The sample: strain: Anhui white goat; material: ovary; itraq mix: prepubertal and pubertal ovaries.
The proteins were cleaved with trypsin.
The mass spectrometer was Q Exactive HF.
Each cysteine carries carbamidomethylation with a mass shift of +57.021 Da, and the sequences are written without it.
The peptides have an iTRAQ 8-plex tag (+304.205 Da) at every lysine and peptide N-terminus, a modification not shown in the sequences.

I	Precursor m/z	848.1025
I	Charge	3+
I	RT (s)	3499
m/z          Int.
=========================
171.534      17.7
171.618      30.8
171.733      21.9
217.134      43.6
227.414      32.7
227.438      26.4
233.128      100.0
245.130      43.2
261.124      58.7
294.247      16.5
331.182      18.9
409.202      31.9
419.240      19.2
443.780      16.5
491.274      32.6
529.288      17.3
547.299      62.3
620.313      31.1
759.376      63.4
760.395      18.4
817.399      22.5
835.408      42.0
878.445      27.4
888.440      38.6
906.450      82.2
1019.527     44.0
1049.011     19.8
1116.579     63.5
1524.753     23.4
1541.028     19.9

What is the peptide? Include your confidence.
GEEQSAIPYFPFIPDQPFR
Match probability: 99%

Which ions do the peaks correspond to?
m/z 217.13: int. FP-CO
m/z 233.13: int. PY-CO
m/z 245.13: int. FP
m/z 261.12: int. PY
m/z 419.24: y3
m/z 491.27: b2
m/z 529.29: y4-H2O
m/z 547.30: y4
m/z 620.31: b3
m/z 759.38: y6
m/z 817.40: b5-H2O
m/z 835.41: b5
m/z 878.45: a6
m/z 888.44: b6-H2O
m/z 906.45: b6
m/z 1019.53: b7
m/z 1116.58: b8

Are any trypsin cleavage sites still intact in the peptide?
Count: 0.

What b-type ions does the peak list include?
b2, b3, b5, b6, b7 and b8.

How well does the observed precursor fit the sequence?
Theoretical m/z 848.1022; mass error +0.4 ppm.